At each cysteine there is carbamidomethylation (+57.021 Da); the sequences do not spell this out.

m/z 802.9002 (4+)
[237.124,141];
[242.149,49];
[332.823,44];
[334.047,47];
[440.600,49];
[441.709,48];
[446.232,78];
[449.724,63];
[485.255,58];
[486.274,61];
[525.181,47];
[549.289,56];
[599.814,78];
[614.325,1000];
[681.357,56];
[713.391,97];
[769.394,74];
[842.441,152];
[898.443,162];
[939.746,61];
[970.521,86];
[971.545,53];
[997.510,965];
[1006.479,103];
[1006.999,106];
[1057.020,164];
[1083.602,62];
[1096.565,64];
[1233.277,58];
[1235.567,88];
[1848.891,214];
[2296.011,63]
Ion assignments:
- 446.23: y4
- 449.72: b8 2+
- 486.27: b4
- 614.33: y6
- 713.39: y7
- 769.39: b7
- 842.44: y8
- 898.44: b8
- 970.52: y9
- 997.51: b9
- 1006.48: y17 2+
- 1057.02: y18 2+
- 1083.60: y10
- 1096.57: b10
- 1848.89: y16
Possible peptides:
1. KSNRPADEVVTYSEQEYELKEVPAQGNK (very likely, 90%)
PTMs: none
Precursor mass error: +1.0 ppm
Explained intensity: 75%
Cleavages seen: 13 of 27
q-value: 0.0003
Source protein: DNA-directed RNA polymerase subunit Rpo6 (rpoK, A0A060HNC6)
Protein positions: 35-62
Protein's organism: Nitrososphaera viennensis
Observed mass: 3207.572 Da

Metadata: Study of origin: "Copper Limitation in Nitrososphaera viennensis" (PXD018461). The sample comes from Nitrososphaera viennensis EN76. Sample conditions: strain: EN76; material: cells; treatment: copper limitation (TETA chelator); time: 13 days; extract: TRIzol protein extract. Proteins were digested with trypsin. Tandem mass spectra were obtained on Q Exactive Plus. The peak lists were processed by MaxQuant, which moves fragments of known charge to their 1+ m/z.